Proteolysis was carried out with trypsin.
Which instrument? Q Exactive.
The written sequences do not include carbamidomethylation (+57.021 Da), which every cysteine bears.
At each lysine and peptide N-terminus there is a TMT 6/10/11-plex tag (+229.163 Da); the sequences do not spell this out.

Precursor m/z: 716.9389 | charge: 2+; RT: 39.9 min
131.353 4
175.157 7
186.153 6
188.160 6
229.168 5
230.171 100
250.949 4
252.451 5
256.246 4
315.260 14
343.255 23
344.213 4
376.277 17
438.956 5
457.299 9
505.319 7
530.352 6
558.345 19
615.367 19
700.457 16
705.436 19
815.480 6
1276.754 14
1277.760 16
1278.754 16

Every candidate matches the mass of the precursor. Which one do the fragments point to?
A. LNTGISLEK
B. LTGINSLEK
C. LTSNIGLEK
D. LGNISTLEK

Option A. Ion types: b and y; matched: 8 for A, 5 for B, 4 for C and 4 for D.

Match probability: 0.99
Assignments: whole tag = 230.171 | b1 = 343.255 | b4 = 615.367 | b3 = 558.345 | y4 = 705.436 | y1 = 376.277 | a1 = 315.260 | b2 = 457.299 | y2 = 505.319 | b6 = 815.480 | a3 = 530.352 | y4-H2O++ = 344.213